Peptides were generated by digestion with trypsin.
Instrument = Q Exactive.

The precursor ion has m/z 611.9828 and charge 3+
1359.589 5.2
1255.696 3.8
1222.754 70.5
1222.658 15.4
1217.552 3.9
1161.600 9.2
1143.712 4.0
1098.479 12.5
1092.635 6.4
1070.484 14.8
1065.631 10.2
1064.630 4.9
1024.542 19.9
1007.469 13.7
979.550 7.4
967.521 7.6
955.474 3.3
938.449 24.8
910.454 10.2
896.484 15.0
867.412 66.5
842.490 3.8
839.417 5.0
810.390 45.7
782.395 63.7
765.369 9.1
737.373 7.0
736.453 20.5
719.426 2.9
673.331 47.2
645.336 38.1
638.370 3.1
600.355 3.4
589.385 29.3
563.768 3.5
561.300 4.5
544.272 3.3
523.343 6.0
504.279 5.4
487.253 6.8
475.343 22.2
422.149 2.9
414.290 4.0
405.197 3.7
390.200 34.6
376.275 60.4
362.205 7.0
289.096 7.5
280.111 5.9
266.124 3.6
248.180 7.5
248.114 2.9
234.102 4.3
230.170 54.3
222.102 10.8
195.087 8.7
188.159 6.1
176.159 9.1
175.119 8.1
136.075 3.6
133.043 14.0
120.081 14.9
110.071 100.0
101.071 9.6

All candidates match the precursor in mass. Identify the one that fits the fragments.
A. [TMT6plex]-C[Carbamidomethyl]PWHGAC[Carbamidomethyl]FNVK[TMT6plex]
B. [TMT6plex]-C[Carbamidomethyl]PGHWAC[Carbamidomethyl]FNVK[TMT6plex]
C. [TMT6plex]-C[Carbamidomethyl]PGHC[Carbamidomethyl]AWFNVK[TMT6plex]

A: [TMT6plex]-C[Carbamidomethyl]PWHGAC[Carbamidomethyl]FNVK[TMT6plex].

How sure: near certain
Peaks accounted for:
110.071 imm H
867.412 b5
782.395 a4
376.275 y1
230.170 tag ion
673.331 b3
810.390 b4
645.336 a3
390.200 b1
589.385 y3
938.449 b6
475.343 y2
736.453 y4
1024.542 y7
896.484 y5
120.081 imm F
1070.484 a7
133.043 imm C(cam)
1098.479 b7
910.454 a6
1161.600 y8
195.087 int. HG
967.521 y6
289.096 int. GAC[Carbamidomethyl]
362.205 a1
487.253 b2
1359.589 b9
839.417 a5
266.124 int. HGA
719.426 y4-NH3
422.149 int. C[Carbamidomethyl]FN